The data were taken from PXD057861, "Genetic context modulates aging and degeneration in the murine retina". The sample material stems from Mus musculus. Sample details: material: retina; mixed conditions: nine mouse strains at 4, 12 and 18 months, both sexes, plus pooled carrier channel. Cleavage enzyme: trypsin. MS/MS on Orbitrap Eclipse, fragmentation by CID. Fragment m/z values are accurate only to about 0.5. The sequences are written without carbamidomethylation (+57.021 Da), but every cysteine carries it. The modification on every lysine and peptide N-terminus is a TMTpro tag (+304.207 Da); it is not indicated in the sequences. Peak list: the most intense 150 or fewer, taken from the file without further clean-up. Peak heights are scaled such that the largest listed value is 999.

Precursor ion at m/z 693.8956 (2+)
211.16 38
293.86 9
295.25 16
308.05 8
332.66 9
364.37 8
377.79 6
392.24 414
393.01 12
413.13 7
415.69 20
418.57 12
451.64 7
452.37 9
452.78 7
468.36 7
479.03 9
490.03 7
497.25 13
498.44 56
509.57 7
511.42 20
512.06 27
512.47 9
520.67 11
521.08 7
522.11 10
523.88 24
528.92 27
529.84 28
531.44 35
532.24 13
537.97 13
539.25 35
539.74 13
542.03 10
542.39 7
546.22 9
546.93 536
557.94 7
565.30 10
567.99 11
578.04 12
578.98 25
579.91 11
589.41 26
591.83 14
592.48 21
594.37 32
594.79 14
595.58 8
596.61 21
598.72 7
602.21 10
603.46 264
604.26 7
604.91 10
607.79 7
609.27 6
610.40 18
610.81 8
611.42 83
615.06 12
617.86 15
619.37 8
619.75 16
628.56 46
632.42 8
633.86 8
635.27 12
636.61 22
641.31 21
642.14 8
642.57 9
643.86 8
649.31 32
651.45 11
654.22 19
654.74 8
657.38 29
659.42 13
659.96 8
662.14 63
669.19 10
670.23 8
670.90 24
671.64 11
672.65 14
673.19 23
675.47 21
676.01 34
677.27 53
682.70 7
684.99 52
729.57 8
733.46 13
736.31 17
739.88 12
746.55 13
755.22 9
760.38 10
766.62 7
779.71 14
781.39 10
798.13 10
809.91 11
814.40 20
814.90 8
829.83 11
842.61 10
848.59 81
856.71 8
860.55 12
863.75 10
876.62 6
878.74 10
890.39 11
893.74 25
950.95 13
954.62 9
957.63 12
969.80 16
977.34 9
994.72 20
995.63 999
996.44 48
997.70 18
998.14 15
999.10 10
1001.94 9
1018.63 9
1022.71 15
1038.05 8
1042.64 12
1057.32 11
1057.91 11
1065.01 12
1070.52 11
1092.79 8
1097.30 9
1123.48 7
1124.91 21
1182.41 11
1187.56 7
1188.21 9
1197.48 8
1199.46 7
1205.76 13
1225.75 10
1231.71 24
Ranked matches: {"IITTDFPLY": "very high, 99%"}
Formula: C61[13C]7H104N10[15N]2O18; Intensity explained: 37%; Backbone bonds with an ion: 3 of 8; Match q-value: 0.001; Observed mass: 1385.777 Da; Specificity: one end was not made by the enzyme; Order not shown by the fragments: I1-I2, T3-D5, P7-Y9
Annotated peaks:
| m/z | ion |
|---|---|
| 392.24 | y3 |
| 531.44 | b2 |
| 539.25 | y4 |
| 684.99 | prec-18^2+ |
| 848.59 | b5 |
| 995.63 | b6 |
| 996.44 | b6 M+1 |